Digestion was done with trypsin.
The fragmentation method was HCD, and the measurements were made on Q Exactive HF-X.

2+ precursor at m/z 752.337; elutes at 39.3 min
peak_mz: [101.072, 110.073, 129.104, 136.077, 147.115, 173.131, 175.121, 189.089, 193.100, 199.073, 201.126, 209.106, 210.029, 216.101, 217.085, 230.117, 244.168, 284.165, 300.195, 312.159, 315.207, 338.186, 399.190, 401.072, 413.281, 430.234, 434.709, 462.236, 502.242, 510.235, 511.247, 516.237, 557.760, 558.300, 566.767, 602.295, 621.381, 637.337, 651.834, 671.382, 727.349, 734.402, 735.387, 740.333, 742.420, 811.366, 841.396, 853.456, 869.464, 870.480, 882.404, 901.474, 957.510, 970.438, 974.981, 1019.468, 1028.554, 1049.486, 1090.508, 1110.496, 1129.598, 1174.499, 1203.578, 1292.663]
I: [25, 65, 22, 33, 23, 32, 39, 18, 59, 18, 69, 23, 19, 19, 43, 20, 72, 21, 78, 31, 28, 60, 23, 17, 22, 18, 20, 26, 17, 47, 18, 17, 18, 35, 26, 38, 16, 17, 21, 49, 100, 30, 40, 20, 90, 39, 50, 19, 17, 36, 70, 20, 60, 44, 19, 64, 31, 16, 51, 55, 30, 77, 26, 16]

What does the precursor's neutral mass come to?
The calculation (m/z − 1.00728) × 2 returns 1502.659 Da.

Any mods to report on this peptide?
Yes. Modification list: oxidation on M5.

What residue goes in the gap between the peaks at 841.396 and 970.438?
The match is glutamate (E): gap 129.042, residue mass 129.043.

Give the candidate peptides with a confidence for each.
DTIGM[Oxidation]ENPYEYR
Match confidence: very strong

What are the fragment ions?
imm(Y) (136.077) | y1+ (175.121) | a2+ (189.089) | b2-H2O+ (199.073) | b2+ (217.085) | b3-H2O+ (312.159) | y2+ (338.186) | y5+ (727.349) | y6+ (841.396) | y7+ (970.438) | y9-CH4SO+ (1110.496) | y9+ (1174.499)